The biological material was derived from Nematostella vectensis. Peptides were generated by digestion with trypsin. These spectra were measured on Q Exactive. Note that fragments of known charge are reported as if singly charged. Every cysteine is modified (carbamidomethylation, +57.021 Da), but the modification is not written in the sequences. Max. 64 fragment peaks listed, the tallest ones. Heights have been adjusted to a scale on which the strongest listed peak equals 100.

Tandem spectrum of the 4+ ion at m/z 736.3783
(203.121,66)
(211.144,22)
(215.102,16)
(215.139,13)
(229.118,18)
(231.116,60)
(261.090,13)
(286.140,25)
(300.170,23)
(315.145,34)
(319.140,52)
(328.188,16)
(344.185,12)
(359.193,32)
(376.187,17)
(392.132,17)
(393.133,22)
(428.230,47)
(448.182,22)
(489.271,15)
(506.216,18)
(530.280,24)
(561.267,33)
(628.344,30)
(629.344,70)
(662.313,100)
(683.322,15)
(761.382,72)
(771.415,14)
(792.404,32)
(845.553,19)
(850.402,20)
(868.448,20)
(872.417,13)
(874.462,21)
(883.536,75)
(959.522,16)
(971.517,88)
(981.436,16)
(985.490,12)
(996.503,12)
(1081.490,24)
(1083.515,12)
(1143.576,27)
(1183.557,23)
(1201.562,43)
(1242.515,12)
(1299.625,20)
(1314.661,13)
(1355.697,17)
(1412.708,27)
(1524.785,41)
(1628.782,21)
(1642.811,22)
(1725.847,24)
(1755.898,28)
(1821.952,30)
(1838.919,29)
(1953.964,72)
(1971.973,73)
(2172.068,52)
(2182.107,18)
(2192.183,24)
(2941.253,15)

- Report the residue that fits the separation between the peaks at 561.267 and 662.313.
  Between the peaks lies a gap of 101.046, matching threonine (T), for which the residue mass is 101.048.

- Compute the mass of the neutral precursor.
  2941.484 Da [(m/z − 1.00728) × 4].

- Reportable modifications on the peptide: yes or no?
  No reportable modification.

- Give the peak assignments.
  m/z 319.14: y2
m/z 448.18: y3
m/z 561.27: y4
m/z 662.31: y5
m/z 761.38: y6
m/z 874.46: y7
m/z 971.52: y8
m/z 2172.07: y19
m/z 231.12: b2
m/z 530.28: b4
m/z 771.42: b6
m/z 1642.81: b14
m/z 1755.90: b15
m/z 1971.97: b17
m/z 2182.11: b19
m/z 1953.96: b17-H2O
m/z 203.12: a2
m/z 211.14: internal-IP
m/z 215.14: internal-TL
m/z 300.17: internal-IW
m/z 315.15: internal-WQ
m/z 428.23: internal-IWQ

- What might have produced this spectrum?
  VMIWQIPEHGLHSNISEPLVTLEYH, probability 99%

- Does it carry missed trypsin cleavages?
  None.

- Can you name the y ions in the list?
  y2, y3, y4, y5, y6, y7, y8 and y19.

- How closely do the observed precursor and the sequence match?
  Referenced to the computed m/z of 736.3772, the error is +1.5 ppm.

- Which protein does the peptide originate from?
  Coronin (NEMVEDRAFT_v1g12130, A7SAI2), residues 104 to 128.